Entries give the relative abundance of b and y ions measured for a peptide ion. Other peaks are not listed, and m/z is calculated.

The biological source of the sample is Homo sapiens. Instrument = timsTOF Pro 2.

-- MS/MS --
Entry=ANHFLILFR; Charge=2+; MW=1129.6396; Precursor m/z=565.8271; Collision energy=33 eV
	322.187[706] (y2)
	323.146[353] (b3)
	435.271[414] (y3)
	470.215[565] (b4)
	548.355[293] (y4)
	583.299[555] (b5)
	661.440[999] (y5)
	696.383[353] (b6)
	808.508[807] (y6)
	945.567[343] (y7)

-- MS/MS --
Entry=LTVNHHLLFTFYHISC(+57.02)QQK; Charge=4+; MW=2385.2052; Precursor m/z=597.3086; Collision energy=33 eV
	408.230[438] (b7++)
	450.721[766] (y7++)
	532.253[246] (y8++)
	650.293[123] (y5)
	656.311[794] (y10++)
	702.368[547] (b6)
	763.377[274] (y6)
	815.452[329] (b7)
	842.929[999] (y13++)
	900.436[520] (y7)
	1458.683[274] (y11)

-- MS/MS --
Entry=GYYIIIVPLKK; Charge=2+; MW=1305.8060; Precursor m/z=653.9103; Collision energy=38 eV
	275.208[219] (y2)
	384.155[643] (b3)
	388.292[198] (y3)
	485.345[500] (y4)
	497.239[274] (b4)
	584.413[999] (y5)
	610.324[445] (b5)
	697.497[876] (y6)
	810.581[540] (y7)
	923.665[527] (y8)
	1086.729[205] (y9)

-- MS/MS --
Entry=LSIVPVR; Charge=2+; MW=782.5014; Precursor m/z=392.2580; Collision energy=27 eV
	274.187[999] (y2)
	371.240[433] (y3)
	470.309[599] (y4)
	583.393[666] (y5)
	670.425[488] (y6)

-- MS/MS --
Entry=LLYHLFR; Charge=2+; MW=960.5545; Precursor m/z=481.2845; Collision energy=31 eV
	322.187[564] (y2)
	390.239[247] (b3)
	435.271[999] (y3)
	527.298[282] (b4)
	572.330[470] (y4)
	640.382[470] (b5)
	735.394[658] (y5)
	848.478[870] (y6)

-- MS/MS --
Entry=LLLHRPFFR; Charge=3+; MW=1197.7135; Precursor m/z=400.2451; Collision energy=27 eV
	317.213[999] (b5++)
	322.187[605] (y2)
	430.238[375] (y6++)
	469.256[240] (y3)
	486.780[720] (y7++)
	543.322[615] (y8++)
	566.309[528] (y4)
	722.410[298] (y5)
	859.469[461] (y6)

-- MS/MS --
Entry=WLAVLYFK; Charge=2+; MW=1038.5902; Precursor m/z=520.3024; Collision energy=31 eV
	294.181[384] (y2)
	570.329[423] (y4)
	669.397[365] (y5)
	740.434[999] (y6)
	746.424[596] (b6)
	853.518[461] (y7)
	893.492[730] (b7)

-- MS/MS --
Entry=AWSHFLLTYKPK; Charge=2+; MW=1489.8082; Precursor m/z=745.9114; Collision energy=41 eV
	345.156[243] (b3)
	372.261[435] (y3)
	482.215[589] (b4)
	535.324[999] (y4)
	629.283[333] (b5)
	636.372[922] (y5)
	742.367[282] (b6)
	855.451[115] (b7)
	1009.608[423] (y8)
	1119.562[128] (b9)

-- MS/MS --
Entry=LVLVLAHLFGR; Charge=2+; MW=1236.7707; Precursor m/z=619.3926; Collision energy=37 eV
	213.160[432] (b2)
	326.244[85] (b3)
	379.209[271] (y3)
	425.312[347] (b4)
	492.293[305] (y4)
	538.396[542] (b5)
	629.352[364] (y5)
	700.389[999] (y6)
	813.473[635] (y7)
	912.541[517] (y8)
	1025.625[76] (y9)
	1124.694[406] (y10)